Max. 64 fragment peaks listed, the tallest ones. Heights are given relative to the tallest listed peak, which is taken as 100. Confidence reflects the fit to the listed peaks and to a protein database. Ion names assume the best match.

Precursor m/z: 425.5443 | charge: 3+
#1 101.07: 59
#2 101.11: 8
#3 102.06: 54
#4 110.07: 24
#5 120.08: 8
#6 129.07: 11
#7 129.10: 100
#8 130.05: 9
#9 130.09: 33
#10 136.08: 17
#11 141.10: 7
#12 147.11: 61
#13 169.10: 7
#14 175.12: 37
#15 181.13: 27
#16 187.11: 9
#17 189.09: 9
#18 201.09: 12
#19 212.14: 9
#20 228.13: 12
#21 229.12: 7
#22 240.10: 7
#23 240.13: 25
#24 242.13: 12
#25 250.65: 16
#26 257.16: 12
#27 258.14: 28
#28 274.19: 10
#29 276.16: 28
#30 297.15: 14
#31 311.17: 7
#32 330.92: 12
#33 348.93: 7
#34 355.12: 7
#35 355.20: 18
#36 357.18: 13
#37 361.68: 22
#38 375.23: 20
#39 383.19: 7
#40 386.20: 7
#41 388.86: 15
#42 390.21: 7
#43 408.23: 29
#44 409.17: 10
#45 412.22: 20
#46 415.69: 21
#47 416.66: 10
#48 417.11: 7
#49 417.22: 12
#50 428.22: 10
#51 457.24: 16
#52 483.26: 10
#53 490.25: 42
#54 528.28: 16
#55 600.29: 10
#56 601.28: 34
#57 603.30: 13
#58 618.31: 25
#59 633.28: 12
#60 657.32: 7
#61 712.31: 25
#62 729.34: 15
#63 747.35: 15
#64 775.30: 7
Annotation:
mz,ion
147.11,y_1 +K
276.16,y_2 +E
375.23,y_3 +V
490.25,y_4 +D
618.31,y_5 +Q
747.35,y_6 +E
129.07,b_1 +[Carbamidomethyl]-A
257.16,b_2 +K
386.20,b_3 +E
457.24,b_4 +A
528.28,b_5 +A
657.32,b_6 +E
129.10,y_1-H2O
130.09,y_1-NH3
258.14,y_2-H2O
600.29,y_5-H2O
601.28,y_5-NH3
729.34,y_6-H2O
240.13,b_2-NH3
120.08,b_2-H2O++
101.07,a_1
201.09,int EA
229.12,int VE
101.11,imm K
102.06,imm E
What it could be:
1. [Carbamidomethyl]-AKEAAEQDVEK: favoured
2. AK[Carbamidomethyl]EAAEQDVEK: outside chance
These differ only in where the modification sits.
Source protein: Large ribosomal subunit protein eL13 (RPL13, P26373)
Protein's organism: Homo sapiens
Measured neutral mass: 1273.611 Da

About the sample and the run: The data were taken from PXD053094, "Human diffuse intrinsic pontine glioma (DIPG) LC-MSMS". The analysed material came from Homo sapiens. The study examines how H3.3K27M oncohistones drive CREB5/ID1 expression to sustain stem-like states in diffuse intrinsic pontine glioma cells, and how CREB5 cooperates with BRG1. Flag-tag immunoprecipitation coupled with mass spectrometry was used to identify interaction partners of a Flag-tagged bait, compared with an empty-vector control. Digested with trypsin. Setup: Q Exactive HF, HCD.